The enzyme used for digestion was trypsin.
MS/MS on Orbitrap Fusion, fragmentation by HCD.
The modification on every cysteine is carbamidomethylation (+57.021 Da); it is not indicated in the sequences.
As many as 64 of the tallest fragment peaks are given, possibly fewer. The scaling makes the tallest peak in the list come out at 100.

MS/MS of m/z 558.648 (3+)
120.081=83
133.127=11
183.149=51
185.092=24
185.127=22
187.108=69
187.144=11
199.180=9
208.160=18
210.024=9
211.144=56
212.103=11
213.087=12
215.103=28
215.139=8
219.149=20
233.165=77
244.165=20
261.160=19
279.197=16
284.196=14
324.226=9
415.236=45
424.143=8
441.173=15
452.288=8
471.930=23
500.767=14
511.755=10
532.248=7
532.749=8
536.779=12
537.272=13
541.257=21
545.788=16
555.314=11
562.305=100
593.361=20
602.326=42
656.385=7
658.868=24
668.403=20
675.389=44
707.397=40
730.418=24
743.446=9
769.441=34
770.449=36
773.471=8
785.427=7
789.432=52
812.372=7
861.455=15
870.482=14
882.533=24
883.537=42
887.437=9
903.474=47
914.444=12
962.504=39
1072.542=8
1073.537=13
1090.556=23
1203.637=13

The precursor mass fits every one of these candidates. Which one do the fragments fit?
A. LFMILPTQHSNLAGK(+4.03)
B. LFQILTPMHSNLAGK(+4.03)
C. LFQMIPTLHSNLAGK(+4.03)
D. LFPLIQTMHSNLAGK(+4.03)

D: LFPLIQTMHSNLAGK(+4.03). Matched b and y ions: 6 for A, 7 for B, 6 for C and 13 for D.

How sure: confident, 99%
Peak annotations: {"imm. F": 120.081, "a2": 233.165, "y11^2": 602.326, "y13^2": 707.397, "y9": 962.504, "y7": 730.418, "y12^2": 658.868, "y10": 1090.556, "y13^3": 471.930, "y6": 593.361, "b2": 261.160, "y2": 208.160, "y10^2": 545.788, "y3": 279.197, "y8": 861.455, "y10-17": 1073.537, "y10-17^2": 537.272, "y11": 1203.637, "y10-18^2": 536.779, "y1-18": 133.127, "internal-PLI": 324.226, "internal-PLIQ": 452.288, "y10-18": 1072.542}